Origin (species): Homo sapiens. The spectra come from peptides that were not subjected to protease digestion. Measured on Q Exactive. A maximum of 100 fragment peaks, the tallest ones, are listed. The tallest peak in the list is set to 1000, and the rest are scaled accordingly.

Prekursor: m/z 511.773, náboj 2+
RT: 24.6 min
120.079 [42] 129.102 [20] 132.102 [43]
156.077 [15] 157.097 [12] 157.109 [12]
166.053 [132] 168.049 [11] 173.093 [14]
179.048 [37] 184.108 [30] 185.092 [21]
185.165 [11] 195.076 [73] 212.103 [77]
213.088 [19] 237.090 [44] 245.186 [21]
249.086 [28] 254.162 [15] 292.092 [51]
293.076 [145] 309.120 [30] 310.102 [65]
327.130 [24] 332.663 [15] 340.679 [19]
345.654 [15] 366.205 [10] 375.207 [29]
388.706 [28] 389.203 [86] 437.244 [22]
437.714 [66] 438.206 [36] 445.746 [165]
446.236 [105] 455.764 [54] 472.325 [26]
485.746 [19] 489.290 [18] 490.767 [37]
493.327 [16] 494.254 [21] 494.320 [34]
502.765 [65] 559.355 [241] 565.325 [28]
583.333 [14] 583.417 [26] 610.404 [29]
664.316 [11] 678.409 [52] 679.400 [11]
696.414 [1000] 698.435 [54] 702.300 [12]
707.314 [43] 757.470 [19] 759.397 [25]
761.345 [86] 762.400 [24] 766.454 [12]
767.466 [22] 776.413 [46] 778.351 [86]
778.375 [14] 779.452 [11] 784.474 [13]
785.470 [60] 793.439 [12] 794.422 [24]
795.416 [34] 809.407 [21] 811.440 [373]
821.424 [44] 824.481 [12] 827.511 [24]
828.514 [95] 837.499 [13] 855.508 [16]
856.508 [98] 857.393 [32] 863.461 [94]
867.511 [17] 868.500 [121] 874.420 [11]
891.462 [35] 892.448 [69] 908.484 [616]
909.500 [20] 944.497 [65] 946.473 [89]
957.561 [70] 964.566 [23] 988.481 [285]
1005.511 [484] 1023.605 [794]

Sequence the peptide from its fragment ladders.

With m/z 511.773 and charge 2+, the precursor has a neutral mass of 1021.531 Da.

y series, C-terminal residue first, counted from water plus a proton (19.018):
y1 132.102: +113.084 = L/I
y2 245.186: +113.084 = L/I
y4 472.325: +227.139 = perhaps A + R, or L/I + N, or Q + V (order unknown)
y5 559.355: +87.030 = S
y6 696.414: +137.059 = H
y7 811.440: +115.026 = D
y8 908.484: +97.044 = P
Whole peptide (MH+) minus the last y ion: 114.05 = N

Take a proton (1.007) as the start and read the b series from the N-terminus:
b2 212.103: +211.096 = perhaps N + P (order unknown)
b3 327.130: +115.027 = D
b? 707.314: +380.184 = a gap, not read here
b? 778.351: +71.037 = A
From the final b ion to the full peptide (MH+, water subtracted): 226.18 = perhaps L/I + L/I

Across the two ladders, b 707.314 to the complement of y 472.325: 156.09 = R

Spectrum assigned to NPDHSRALI (calc. 1021.530 Da). Telling L from I takes more than these masses.

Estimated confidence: confident, 99%
Assignments: 132.102 (y1); 184.108 (a2); 185.092 (int(PD-CO)); 195.076 (b2-NH3); 212.103 (b2); 213.088 (int(PD)); 245.186 (y2); 309.120 (b3-H2O); 310.102 (b3-NH3); 327.130 (b3); 345.654 (b6-NH3 2+); 437.714 (b8-NH3 2+); 445.746 (y8-H2O 2+); 446.236 (y8-NH3 2+); 472.325 (y4); 502.765 (precursor-H2O 2+); 559.355 (y5); 664.316 (int(PDHSRA)); 678.409 (y6-H2O); 696.414 (y6); 707.314 (b6); 778.351 (b7); 793.439 (y7-H2O); 794.422 (y7-NH3); 811.440 (y7); 874.420 (b8-NH3); 891.462 (y8-NH3); 908.484 (y8)